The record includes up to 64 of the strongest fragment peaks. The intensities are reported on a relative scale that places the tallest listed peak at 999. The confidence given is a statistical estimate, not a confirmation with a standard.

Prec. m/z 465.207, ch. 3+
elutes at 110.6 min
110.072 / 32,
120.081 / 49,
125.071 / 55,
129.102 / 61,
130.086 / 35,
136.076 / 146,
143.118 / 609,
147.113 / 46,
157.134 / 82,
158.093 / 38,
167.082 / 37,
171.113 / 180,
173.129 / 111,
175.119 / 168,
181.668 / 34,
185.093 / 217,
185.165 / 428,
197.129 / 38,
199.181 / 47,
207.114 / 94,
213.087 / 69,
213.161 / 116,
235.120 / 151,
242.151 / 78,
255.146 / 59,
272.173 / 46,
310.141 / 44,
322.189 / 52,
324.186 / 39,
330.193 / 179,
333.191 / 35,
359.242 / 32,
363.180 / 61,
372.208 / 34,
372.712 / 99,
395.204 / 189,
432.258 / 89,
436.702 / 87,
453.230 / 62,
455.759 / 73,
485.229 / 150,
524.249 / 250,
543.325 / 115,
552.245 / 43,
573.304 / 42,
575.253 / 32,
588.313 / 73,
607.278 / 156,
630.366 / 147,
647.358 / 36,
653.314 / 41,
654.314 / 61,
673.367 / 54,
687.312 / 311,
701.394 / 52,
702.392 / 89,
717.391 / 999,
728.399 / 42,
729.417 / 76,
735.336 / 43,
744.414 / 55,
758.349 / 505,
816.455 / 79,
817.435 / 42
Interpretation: DPPDPHQPDM[Oxidation]TK, probability 90%
Mods: oxidation on M10
Chemical formula: C58H88N16O22S
Theoretical neutral mass: 1392.5980 Da
Bonds covered: 7 of 11
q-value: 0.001
Taxon: Mycobacterium tuberculosis
Measured neutral mass: 1392.599 Da
Peak labels:
immonium H 110.072
y1-H2O 129.102
y1-NH3 130.086
y1 147.113
a2 185.093
b2 213.087
b3 310.141
y7(2+) 436.702
y8-CH4SO(2+) 453.230
y8(2+) 485.229
y5 607.278
y6 735.336

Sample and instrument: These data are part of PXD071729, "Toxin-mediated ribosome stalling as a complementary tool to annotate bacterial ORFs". The sample derives from Mycobacterium tuberculosis H37Rv. Digestion of the proteins employed trypsin. Measurements were performed with Orbitrap Eclipse as the instrument.